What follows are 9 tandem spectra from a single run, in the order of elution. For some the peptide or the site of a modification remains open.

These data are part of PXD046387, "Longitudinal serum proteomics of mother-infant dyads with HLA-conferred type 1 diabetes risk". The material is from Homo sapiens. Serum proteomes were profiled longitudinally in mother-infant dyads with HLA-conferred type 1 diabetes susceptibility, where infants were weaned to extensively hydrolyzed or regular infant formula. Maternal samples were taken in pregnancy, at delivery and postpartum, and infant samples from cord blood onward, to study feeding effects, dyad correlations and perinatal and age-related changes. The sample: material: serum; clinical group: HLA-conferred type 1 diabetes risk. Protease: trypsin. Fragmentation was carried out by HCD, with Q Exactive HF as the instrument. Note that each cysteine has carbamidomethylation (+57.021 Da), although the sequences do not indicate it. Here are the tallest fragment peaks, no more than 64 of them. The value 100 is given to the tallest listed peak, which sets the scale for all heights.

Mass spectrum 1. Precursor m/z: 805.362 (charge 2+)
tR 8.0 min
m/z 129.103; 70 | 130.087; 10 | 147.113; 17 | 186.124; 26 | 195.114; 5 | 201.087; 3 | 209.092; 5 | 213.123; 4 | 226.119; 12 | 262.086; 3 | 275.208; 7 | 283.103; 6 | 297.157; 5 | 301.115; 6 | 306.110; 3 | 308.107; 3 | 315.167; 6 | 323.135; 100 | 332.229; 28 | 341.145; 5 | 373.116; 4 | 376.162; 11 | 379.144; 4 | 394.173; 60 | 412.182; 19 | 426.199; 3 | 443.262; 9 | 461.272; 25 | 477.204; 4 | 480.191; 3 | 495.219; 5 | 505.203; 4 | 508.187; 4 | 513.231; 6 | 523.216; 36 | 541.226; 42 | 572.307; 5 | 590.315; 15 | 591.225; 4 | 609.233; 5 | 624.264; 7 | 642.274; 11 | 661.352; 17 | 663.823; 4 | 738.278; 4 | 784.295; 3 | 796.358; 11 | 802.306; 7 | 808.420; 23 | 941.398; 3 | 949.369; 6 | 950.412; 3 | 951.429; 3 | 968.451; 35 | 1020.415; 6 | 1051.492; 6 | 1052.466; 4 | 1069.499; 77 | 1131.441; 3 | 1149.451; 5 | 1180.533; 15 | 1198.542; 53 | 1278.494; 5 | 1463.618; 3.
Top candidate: AD(-h2o)DKETCFAEEGKK
Probability correct: 45%
Other contenders: ADD(-h2o)KETCFAEEGKK - 45%
From protein: Albumin (ALB, P02768)
Peak annotations (top candidate): y1+ +K 147.113, y2+ +K 275.208, y3+ +G 332.229, y4+ +E 461.272, y5+ +E 590.315, y6+ +A 661.352, y7+ +F 808.420, y8+ +C 968.451, y9+ +T 1069.499, y10+ +E 1198.542, y11++ +K 663.823, b4+ 412.182, b5+ +E 541.226, b6+ +T 642.274, b7+ +C 802.306, b8+ +F 949.369, b9+ +A 1020.415, b10+ +E 1149.451, b11+ +E 1278.494, b13+ +GK 1463.618, y1-H2O+ 129.103, y1-NH3+ 130.087, y4-H2O+ 443.262, y5-H2O+ 572.307, y8-NH3+ 951.429, y9-H2O+ 1051.492, y9-NH3+ 1052.466, y10-H2O+ 1180.533, b4-H2O+ 394.173, b5-H2O+ 523.216, b6-H2O+ 624.264, b7-H2O+ 784.295, b10-H2O+ 1131.441, a5+ 513.231, prec-H2O++ 796.358, internal GK 186.124, internal AE 201.087, internal TC 262.086, internal EGK-H2O 297.157, internal CF 308.107, internal EGK 315.167, internal D(-h2o)DK 341.145, internal CFA 379.144, internal TCFA 480.191, internal CFAE 508.187

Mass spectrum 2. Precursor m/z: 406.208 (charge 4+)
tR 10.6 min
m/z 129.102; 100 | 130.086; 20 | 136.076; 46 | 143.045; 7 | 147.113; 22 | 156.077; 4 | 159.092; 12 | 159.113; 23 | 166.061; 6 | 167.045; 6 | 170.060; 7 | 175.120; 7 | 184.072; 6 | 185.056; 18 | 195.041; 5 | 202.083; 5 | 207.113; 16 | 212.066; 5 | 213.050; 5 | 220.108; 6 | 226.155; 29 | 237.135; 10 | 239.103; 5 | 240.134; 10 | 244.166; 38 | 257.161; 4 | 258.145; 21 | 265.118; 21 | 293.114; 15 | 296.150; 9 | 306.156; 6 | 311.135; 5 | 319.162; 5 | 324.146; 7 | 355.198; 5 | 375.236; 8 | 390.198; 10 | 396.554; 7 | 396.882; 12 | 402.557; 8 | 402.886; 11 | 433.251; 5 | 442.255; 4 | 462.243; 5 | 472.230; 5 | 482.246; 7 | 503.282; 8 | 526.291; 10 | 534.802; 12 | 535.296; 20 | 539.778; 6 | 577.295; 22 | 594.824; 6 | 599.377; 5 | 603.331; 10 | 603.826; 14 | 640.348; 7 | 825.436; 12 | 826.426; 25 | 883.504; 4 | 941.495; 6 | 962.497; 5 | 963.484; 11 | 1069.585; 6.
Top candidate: DNSVHWERPQ(deam)KPK
Probability correct: 85%
Calculated monoisotopic mass: 1620.8009 Da
Matched intensity: 41%
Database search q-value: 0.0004
From protein: Alpha-2-macroglobulin (A2M, P01023)
Peak annotations: y1+ +K 147.113, y2+ +P 244.166, y7+ 883.504, y7++ 442.255, y8+ +W 1069.585, y8++ 535.296, y9++ +H 603.826, y9+++ 402.886, y1-H2O+ 129.102, y1-NH3+ 130.086, y2-H2O+ 226.155, y7-H2O++ 433.251, y8-H2O++ 526.291, y9-H2O++ 594.824, b2-H2O+ 212.066, b2-NH3+ 213.050, a2+ 202.083, internal PQ(deam)K 355.198, internal WER 472.230, imm. W 159.092

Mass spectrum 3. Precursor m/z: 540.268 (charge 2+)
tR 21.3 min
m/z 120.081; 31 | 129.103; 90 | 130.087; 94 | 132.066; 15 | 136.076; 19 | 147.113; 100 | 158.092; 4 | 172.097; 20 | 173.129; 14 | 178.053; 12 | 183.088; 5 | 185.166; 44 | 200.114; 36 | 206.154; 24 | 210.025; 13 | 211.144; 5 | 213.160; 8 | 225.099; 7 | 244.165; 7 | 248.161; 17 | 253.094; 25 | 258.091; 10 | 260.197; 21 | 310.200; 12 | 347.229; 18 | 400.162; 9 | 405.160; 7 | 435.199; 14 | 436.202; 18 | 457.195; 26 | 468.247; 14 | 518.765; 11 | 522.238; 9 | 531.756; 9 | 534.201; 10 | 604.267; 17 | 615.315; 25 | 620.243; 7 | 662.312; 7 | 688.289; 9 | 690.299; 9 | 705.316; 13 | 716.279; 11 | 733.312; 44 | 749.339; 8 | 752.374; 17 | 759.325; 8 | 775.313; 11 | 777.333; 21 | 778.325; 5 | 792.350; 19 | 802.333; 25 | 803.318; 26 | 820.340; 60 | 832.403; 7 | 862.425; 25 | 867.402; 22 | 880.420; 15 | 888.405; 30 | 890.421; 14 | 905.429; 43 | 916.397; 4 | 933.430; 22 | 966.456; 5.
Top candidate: (carb)-RPCFESLK
Probability correct: 90%
Calculated monoisotopic mass: 1078.5230 Da
Matched intensity: 57%
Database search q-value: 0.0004
From protein: Afamin (AFM, P43652)
Peak annotations: y1+ +K 147.113, y2+ +L 260.197, y3+ +S 347.229, y7+ 880.420, b1+ +(carb)-R 200.114, b3+ +PC 457.195, b4+ +F 604.267, b5+ +E 733.312, b6+ +S 820.340, b7+ +L 933.430, y1-H2O+ 129.103, y1-NH3+ 130.087, b5-NH3+ 716.279, b6-H2O+ 802.333, b6-NH3+ 803.318, b7-NH3+ 916.397, a5+ 705.316, a6+ 792.350, a7+ 905.429, prec-NH3++ 531.756, internal PC 258.091, internal PCF 405.160, internal PCFE 534.201, imm. F 120.081

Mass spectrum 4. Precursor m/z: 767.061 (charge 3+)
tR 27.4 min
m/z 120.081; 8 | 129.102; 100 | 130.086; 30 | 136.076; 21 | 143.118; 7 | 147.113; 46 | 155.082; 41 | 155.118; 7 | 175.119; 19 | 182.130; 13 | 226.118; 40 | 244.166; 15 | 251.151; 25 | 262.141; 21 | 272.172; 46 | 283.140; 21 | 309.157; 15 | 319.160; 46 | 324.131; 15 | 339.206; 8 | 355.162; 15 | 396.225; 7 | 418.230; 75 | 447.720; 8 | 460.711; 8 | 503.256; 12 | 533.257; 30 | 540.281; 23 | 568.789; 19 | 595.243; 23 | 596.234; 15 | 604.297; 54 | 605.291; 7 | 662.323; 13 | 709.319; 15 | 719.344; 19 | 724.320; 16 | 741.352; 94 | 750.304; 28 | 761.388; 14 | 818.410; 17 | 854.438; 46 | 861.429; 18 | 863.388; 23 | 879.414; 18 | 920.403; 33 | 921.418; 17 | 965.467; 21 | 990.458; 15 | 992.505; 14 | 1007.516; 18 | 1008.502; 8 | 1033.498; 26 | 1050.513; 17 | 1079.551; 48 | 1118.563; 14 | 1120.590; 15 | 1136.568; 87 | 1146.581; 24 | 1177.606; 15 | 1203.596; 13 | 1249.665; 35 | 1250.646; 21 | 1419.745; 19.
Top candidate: (carb)-KAEEEHLGILGPQLHADVGDK
Probability correct: 85%
Calculated monoisotopic mass: 2298.1604 Da
Matched intensity: 74%
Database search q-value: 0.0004
From protein: Ceruloplasmin (CP, P00450)
Peak annotations: y1+ +K 147.113, y2+ +D 262.141, y3+ +G 319.160, y4+ +V 418.230, y5+ +D 533.257, y6+ +A 604.297, y7+ +H 741.352, y8+ +L 854.438, y10+ +PQ 1079.551, y10++ 540.281, y11+ +G 1136.568, y11++ 568.789, y12+ +L 1249.665, y14+ +GI 1419.745, b9+ 1050.513, y1-H2O+ 129.102, y1-NH3+ 130.086, y7-NH3+ 724.320, y9-NH3+ 965.467, y11-H2O+ 1118.563, b2-NH3+ 226.118, b3-NH3+ 355.162, b6-NH3+ 750.304, b7-NH3+ 863.388, b8-NH3+ 920.403, b8-NH3++ 460.711, b9-NH3+ 1033.498, b10-NH3+ 1146.581, b11-NH3+ 1203.596, prec-NH3+++ 761.388, internal GP 155.082, internal HL 251.151, internal GPQ 283.140, internal HAD 324.131, internal PQL 339.206, internal LGPQ 396.225, internal PQLHAD 662.323

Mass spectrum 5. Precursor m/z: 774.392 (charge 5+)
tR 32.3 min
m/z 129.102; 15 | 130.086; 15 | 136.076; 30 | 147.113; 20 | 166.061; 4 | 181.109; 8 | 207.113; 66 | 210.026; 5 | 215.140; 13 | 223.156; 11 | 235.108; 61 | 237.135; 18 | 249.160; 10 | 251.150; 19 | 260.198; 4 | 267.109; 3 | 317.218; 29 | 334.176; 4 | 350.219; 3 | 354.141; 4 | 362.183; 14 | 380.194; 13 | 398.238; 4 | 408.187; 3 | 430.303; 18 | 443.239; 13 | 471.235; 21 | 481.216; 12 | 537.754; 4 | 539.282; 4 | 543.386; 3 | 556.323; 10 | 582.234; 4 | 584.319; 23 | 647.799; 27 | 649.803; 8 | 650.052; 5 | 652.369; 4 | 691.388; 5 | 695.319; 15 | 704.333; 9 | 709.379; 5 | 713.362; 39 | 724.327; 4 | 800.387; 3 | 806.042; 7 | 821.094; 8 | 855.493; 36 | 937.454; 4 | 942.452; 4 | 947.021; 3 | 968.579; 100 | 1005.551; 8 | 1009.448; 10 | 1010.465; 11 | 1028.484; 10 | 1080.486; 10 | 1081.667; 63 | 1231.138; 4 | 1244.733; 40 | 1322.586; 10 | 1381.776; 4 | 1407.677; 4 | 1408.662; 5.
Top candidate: SFVHLEPMSHELPCGHTQTVQAHYILN(-nh3)GGTLLGLK
Probability correct: 70%
Peak annotations: y1+ +K 147.113, y2+ +L 260.198, y3+ +G 317.218, y4+ +L 430.303, y5+ +L 543.386, y9+ 855.493, y10+ +L 968.579, y11+ +I 1081.667, y12+ +Y 1244.733, y13+ +H 1381.776, y13++ 691.388, y19++ 1005.551, y23++ 1231.138, y23+++ 821.094, b2+ +SF 235.108, b3+ +V 334.176, b4+ +H 471.235, b5+ +L 584.319, b6+ +E 713.362, b9+ +PMS 1028.484, b11++ +HE 647.799, b12+ +L 1407.677, b12++ 704.333, b21+++ 806.042, y1-H2O+ 129.102, y1-NH3+ 130.086, b9-H2O+ 1010.465, a2+ 207.113, a4+ 443.239, a5+ 556.323, internal TL 215.140, internal HL-CO 223.156, internal VH 237.135, internal HL 251.150, internal HE 267.109, internal VHL 350.219, internal SHE 354.141, internal HLE-H2O 362.183, internal HLE 380.194, internal PMSHE 582.234, internal PMSHEL 695.319, imm. Y 136.076

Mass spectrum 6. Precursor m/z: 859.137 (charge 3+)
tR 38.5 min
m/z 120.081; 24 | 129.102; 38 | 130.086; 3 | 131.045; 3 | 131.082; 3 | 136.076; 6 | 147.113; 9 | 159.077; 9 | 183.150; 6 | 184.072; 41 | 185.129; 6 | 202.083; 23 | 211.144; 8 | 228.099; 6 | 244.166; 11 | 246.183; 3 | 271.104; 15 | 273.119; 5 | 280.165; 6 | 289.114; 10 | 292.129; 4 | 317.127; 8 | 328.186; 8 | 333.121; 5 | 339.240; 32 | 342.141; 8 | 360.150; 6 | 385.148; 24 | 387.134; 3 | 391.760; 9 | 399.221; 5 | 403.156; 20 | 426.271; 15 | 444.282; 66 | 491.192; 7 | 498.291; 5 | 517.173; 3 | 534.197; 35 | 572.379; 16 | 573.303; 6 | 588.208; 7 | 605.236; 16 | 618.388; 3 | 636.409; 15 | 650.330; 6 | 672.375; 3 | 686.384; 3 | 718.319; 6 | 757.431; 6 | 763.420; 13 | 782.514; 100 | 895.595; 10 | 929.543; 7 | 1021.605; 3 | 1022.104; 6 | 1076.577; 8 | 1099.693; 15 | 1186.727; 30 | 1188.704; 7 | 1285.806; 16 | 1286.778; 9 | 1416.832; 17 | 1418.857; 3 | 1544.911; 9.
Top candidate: (carb)-SASNMAIVDVKMVSGFIPLKPTVK
Probability correct: 90%
Calculated monoisotopic mass: 2574.3914 Da
Matched intensity: 85%
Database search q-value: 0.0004
From protein: Alpha-2-macroglobulin (A2M, P01023)
Peak annotations: y1+ +K 147.113, y2+ +V 246.183, y4+ +PT 444.282, y5+ +K 572.379, y7+ +PL 782.514, y7++ 391.760, y8+ +I 895.595, y10+ +GF 1099.693, y11+ +S 1186.727, y12+ +V 1285.806, y13+ +M 1416.832, y14+ +K 1544.911, y17++ +VDV 929.543, y19++ +AI 1021.605, b1+ +(carb)-S 131.045, b2+ +A 202.083, b3+ +S 289.114, b4+ +N 403.156, b5+ +M 534.197, b6+ +A 605.236, b7+ +I 718.319, y1-H2O+ 129.102, y1-NH3+ 130.086, y4-H2O+ 426.271, b2-H2O+ 184.072, b3-H2O+ 271.104, b4-H2O+ 385.148, b5-NH3+ 517.173, b6-NH3+ 588.208, internal AS-CO 131.082, internal AS 159.077, internal IP-CO 183.150, internal AI 185.129, internal IP 211.144, internal ASN 273.119, internal SGF 292.129, internal NMA 317.127, internal IVD 328.186, internal SNM 333.121, internal PLK 339.240, internal AIVD 399.221, internal PLKPTV 636.409, imm. F 120.081, y19++ isotope 1022.104

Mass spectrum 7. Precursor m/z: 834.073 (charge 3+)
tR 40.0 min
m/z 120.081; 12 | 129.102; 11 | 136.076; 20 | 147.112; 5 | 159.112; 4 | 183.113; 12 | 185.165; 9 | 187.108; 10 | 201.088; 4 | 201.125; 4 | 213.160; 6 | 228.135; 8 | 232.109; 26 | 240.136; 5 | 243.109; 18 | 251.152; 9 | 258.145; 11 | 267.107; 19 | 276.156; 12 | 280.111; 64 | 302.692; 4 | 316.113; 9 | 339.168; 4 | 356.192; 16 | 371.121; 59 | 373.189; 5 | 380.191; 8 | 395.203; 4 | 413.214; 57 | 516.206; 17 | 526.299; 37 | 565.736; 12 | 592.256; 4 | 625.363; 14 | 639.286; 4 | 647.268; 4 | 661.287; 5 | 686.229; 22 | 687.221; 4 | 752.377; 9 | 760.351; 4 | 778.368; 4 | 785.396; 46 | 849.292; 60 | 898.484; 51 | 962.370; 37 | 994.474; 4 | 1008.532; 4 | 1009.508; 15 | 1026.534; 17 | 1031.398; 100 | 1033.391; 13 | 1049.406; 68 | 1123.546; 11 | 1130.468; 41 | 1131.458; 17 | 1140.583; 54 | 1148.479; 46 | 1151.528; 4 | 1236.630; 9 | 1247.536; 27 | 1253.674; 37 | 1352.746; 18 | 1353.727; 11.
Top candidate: MPCAED(-h2o)YLSVVLNQLCVLHEK
Probability correct: 45%
Other contenders: MPCAE(-h2o)DYLSVVLNQLCVLHEK - 20%
Peak annotations (top candidate): y1+ +K 147.112, y2+ +E 276.156, y3+ +H 413.214, y4+ +L 526.299, y5+ +V 625.363, y6+ +C 785.396, y7+ +L 898.484, y8+ +Q 1026.534, y9+ +N 1140.583, y10+ +L 1253.674, y11+ +V 1352.746, b6+ 686.229, b7+ +Y 849.292, b8+ +L 962.370, b9+ +S 1049.406, b10+ +V 1148.479, b11+ +V 1247.536, y1-H2O+ 129.102, y2-H2O+ 258.145, y3-H2O+ 395.203, y8-H2O+ 1008.532, y8-NH3+ 1009.508, y9-NH3+ 1123.546, y10-NH3+ 1236.630, b3-H2O+ 371.121, b9-H2O+ 1031.398, b10-H2O+ 1130.468, internal SV-CO 159.112, internal LS-H2O 183.113, internal VL-CO 185.165, internal SV 187.108, internal AE 201.088, internal LS 201.125, internal VL 213.160, internal LN 228.135, internal NQ 243.109, internal LH 251.152, internal HE 267.107, internal LNQ 356.192, internal LCV 373.189, internal LHE 380.191, imm. Y 136.076

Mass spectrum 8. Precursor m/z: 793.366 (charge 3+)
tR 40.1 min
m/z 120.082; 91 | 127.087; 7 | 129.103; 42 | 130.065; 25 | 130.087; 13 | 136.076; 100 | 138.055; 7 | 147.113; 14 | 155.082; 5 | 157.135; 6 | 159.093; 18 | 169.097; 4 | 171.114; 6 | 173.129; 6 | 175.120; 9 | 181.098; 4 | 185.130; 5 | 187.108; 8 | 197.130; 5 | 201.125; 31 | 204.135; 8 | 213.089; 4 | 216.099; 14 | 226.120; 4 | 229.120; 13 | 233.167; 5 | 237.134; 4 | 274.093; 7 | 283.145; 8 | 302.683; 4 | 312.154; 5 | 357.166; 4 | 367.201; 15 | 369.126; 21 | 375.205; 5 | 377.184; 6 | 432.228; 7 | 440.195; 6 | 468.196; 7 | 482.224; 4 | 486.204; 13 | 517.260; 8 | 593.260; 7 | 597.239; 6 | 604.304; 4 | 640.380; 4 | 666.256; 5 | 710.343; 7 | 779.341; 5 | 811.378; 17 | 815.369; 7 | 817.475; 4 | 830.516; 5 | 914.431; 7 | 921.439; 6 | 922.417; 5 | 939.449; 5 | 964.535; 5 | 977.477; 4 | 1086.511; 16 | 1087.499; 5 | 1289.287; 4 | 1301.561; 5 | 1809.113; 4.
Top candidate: EPCVESLVSQYFQTVT(fo)DYGK
Probability correct: 90%
Calculated monoisotopic mass: 2377.0784 Da
Matched intensity: 68%
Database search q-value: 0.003
From protein: Apolipoprotein A-II (APOA2, P02652)
Peak annotations: y1+ +K 147.113, y2+ +G 204.135, y3+ +Y 367.201, y4+ +D 482.224, y6+ +VT(fo) 710.343, y7+ +T 811.378, y8+ +Q 939.449, y9+ +F 1086.511, b4+ 486.204, b7+ +ESL 815.369, b8+ +V 914.431, y1-H2O+ 129.103, y1-NH3+ 130.087, y2-NH3+ 187.108, y5-H2O+ 593.260, y8-H2O+ 921.439, y8-NH3+ 922.417, b3-H2O+ 369.126, b4-H2O+ 468.196, b5-H2O+ 597.239, internal SL-CO 173.129, internal SL 201.125, internal SQ 216.099, internal VE 229.120, internal FQT 377.184, imm. F 120.082, imm. Y 136.076

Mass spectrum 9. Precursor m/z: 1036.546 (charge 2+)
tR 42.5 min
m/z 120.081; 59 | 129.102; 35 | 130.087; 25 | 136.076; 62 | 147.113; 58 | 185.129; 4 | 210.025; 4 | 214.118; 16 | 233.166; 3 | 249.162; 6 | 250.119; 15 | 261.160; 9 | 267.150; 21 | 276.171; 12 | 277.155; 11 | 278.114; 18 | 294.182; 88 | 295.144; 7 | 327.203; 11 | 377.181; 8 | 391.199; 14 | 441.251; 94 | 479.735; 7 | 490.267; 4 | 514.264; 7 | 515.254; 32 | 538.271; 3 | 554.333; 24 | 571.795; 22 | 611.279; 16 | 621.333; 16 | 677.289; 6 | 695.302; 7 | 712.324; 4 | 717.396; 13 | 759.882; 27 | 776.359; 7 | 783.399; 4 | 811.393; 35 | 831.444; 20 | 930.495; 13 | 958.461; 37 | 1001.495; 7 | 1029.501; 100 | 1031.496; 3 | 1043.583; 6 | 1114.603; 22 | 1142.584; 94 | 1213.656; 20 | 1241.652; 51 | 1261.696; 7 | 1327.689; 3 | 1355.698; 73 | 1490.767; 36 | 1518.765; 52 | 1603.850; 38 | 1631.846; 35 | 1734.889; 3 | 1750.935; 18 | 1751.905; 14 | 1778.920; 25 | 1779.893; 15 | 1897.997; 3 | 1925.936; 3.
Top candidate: no peptide assigned